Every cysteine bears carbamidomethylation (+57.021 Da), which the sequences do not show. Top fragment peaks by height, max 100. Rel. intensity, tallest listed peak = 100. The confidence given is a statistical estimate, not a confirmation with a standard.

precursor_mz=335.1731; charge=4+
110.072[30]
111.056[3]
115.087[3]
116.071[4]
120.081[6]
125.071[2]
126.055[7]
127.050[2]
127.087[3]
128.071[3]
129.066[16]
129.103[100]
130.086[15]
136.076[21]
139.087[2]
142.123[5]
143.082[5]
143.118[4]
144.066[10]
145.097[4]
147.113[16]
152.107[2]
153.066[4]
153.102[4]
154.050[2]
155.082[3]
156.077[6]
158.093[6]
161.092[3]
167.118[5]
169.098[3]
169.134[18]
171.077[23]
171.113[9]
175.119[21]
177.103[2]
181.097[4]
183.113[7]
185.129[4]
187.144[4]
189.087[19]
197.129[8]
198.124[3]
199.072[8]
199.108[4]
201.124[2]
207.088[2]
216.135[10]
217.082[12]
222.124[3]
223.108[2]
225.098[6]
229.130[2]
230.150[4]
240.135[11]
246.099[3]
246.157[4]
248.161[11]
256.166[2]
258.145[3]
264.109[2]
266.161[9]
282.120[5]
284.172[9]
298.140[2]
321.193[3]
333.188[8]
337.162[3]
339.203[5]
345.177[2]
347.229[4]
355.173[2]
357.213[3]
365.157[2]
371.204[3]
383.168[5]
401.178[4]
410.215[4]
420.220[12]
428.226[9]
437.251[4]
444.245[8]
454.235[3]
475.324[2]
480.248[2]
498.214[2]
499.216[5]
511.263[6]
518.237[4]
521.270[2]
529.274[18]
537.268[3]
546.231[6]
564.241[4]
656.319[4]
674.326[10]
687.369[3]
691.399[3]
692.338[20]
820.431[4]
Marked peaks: 147.113 is y1 | 284.172 is y2 | 371.204 is y3 | 428.226 is y4 | 529.274 is y5 | 692.338 is y6 | 820.431 is y7 | 454.235 is y8^2 | 129.103 is y1-H2O | 130.086 is y1-NH3 | 266.161 is y2-H2O | 177.103 is y3-H2O^2 | 410.215 is y4-H2O | 511.263 is y5-H2O | 674.326 is y6-H2O | 197.129 is b2-H2O | 187.144 is a2 | 264.109 is internal GSH-H2O | 282.120 is internal GSH | 383.168 is internal TGSH | 480.248 is internal TSKY | 110.072 is immonium H | 136.076 is immonium Y
Peptide candidates:
1) LTDTSKYTGSHK	99%
Modified residues: none
Formula: C57H92N16O21
Precursor mass error: +0.7 ppm
Explained intensity: 42%
Protein match: Tubulin polymerization-promoting protein family member 3 (Tppp3, Q9CRB6)
Residues: 125-136
Precursor neutral mass: 1336.663 Da

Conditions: Material from Mus musculus was analysed. Sample details: strain: C57BL/6J; material: isolated lung alveolar type 2 cells; genotype: wild type (WT/CreERT). Peptides were produced with trypsin as the protease. Mass spectrometer: Q Exactive HF. Fragmentation method: HCD.